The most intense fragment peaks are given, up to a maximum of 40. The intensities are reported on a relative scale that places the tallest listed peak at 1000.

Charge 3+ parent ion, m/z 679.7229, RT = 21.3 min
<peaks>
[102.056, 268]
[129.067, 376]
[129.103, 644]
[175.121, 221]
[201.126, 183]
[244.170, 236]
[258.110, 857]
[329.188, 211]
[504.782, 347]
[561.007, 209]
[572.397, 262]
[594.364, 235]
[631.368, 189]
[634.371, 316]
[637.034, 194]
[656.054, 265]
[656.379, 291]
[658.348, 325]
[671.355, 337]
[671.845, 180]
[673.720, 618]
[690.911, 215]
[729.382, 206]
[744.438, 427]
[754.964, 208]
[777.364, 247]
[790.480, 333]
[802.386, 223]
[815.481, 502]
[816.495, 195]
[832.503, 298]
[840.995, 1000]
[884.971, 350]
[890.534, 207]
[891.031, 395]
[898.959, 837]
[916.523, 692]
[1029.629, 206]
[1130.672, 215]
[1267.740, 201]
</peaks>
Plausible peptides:
  AGEVTAKLHTLTAGDKIGVR (very strong)
Mods: none
Formula: C88H153N27O28
Theoretical neutral mass: 2036.1378 Da
Protein match: Hydrogenase (C3Y92_00585, A0A4P6HHI9)
Location: 80-99
Observed mass: 2036.147 Da
Order taken from the database: A1-G2, G14-D15, K16-V19
Assignments: 102.056 = immonium E | 129.067 = b2 | 175.121 = y1 | 201.126 = VT internal | 258.110 = b3 | 329.188 = b7++ | 504.782 = b10++ | 572.397 = y5 | 634.371 = y12++ | 673.720 = precursor-H2O+++ | 690.911 = y13++ | 744.438 = y7 | 754.964 = y14++ | 790.480 = y15++ | 815.481 = y8 | 840.995 = y16++ | 890.534 = y17++ | 891.031 = y17++ isotope | 916.523 = y9 | 1029.629 = y10 | 1130.672 = y11 | 1267.740 = y12

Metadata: The sample: material: cells; genotype: wild type; treatment: electron donor: methanol; dose: 20 mM; medium: sulfate basal medium with cobalt and vitamin B12; time: mid-exponential phase. Protease used: trypsin. Setup: Orbitrap Exploris 480, HCD.